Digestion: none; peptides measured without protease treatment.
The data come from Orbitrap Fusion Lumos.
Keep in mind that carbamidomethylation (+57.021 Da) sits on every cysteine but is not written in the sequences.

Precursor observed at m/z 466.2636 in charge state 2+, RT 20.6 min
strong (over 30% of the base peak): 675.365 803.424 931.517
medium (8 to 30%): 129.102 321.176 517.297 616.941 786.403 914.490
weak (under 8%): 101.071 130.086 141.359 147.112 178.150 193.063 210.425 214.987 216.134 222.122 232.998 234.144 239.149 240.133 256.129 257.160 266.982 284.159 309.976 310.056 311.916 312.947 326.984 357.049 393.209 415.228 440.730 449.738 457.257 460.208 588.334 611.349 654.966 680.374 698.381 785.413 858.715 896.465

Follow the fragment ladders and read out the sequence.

The precursor at m/z 466.2636 with charge 2+ has a neutral mass of 930.513 Da.

Beginning at water plus a proton (19.018), read the y ions from the C-terminus:
y1 147.112: +128.094 = K
y2 234.144: +87.032 = S
y3 321.176: +87.032 = S
y5 517.297: +196.121 = possibly P + V
y6 588.334: +71.037 = A
y7 675.365: +87.031 = S
y8 803.424: +128.059 = Q
Difference between MH+ and the last y ion: 128.10 = K

b ladder from the N-terminus, baseline proton = 1.007:
b2 257.160: +256.153 = possibly K + Q
b4 415.228: +158.068 = possibly A + S, or G + T
b6 611.349: +196.121 = possibly P + V
b7 698.381: +87.032 = S
b8 785.413: +87.032 = S
Remaining mass between the last b ion and MH+ - H2O: 128.10 = K

What the steps support is KQSA[gap 196.121]SSK; they leave the rest open.

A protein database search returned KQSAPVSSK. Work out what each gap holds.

The gap of 196.121 is PV, calculated 196.121.
Total: 930.513 Da calculated, 930.513 Da from the precursor.

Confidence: 0.99
Interpreted peaks:
y_1	147.112
y_2	234.144
y_3	321.176
y_5	517.297
y_6	588.334
y_7	675.365
y_8	803.424
b_2	257.160
b_4	415.228
b_6	611.349
b_7	698.381
b_8	785.413
b_8 2+	393.209
y_1-H2O	129.102
y_1-NH3	130.086
y_2-H2O	216.134
y_8-NH3	786.403
b_2-H2O	239.149
b_2-NH3	240.133
b_7-H2O	680.374
p-H2O 2+	457.257
p	931.517
internal SAP	256.129
internal PVS	284.159
immonium Q	101.071